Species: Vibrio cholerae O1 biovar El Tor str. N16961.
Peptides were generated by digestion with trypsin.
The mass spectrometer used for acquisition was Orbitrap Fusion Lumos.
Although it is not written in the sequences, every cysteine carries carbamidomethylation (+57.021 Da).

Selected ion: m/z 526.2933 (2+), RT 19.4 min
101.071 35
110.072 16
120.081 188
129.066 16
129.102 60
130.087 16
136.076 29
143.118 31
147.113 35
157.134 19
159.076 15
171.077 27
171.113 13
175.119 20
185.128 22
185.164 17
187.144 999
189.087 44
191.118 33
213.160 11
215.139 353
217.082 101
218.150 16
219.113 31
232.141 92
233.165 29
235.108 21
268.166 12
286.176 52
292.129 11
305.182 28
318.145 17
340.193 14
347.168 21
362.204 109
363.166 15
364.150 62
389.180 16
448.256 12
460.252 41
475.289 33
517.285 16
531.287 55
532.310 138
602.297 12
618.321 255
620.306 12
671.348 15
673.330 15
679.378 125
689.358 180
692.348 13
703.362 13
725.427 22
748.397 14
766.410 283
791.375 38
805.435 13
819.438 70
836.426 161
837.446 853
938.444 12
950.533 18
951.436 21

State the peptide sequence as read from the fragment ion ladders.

The precursor m/z of 526.2933 at charge 2+ translates to a neutral mass of 1050.572 Da.

Reading the y ions from the C-terminus, with water plus a proton (19.018) as the start:
y1 147.113: +128.095 = K
y2 218.150: +71.037 = A
y3 305.182: +87.032 = S
y4 362.204: +57.022 = G
y5 475.289: +113.085 = L/I
y6 532.310: +57.021 = G
y7 679.378: +147.068 = F
y8 766.410: +87.032 = S
y9 837.446: +71.036 = A
y10 950.533: +113.087 = L/I
Subtract the last y ion from the whole peptide (MH+): 101.05 = T

b series, read from the N-terminus, beginning at a proton (1.007):
b2 215.139: +214.132 = a gap consistent with L/I + T
b3 286.176: +71.037 = A

Result: TLASFGIGSAK, 1050.571 Da (calculated). The mass differences alone cannot distinguish L from I.

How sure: firm
Assigned peaks: 187.144: a2+ | 837.446: y9+ | 215.139: b2+ | 766.410: y8+ | 120.081: immonium F | 532.310: y6+ | 679.378: y7+ | 362.204: y4+ | 819.438: y9-H2O+ | 129.102: y1-H2O+ | 286.176: b3+ | 147.113: y1+ | 475.289: y5+ | 143.118: GI-CO internal | 305.182: y3+ | 185.128: LA internal | 235.108: SF internal | 157.134: LA-CO internal | 950.533: y10+ | 218.150: y2+ | 130.087: y1-NH3+ | 517.285: precursor-H2O++ | 159.076: AS internal | 363.166: ASFG internal | 748.397: y8-H2O+ | 340.193: y7++ | 171.113: GI internal | 268.166: b3-H2O+ | 292.129: SFG internal
Probable co-eluting peptide: TDFASALDGR/2 at m/z 526.75, with 175.119: y1+ | 217.082: b2+ | 232.141: y2+ | 347.168: y3+ | 364.150: b3+ | 460.252: y4+ | 531.287: y5+ | 618.321: y6+ | 689.358: y7+ | 836.426: y8+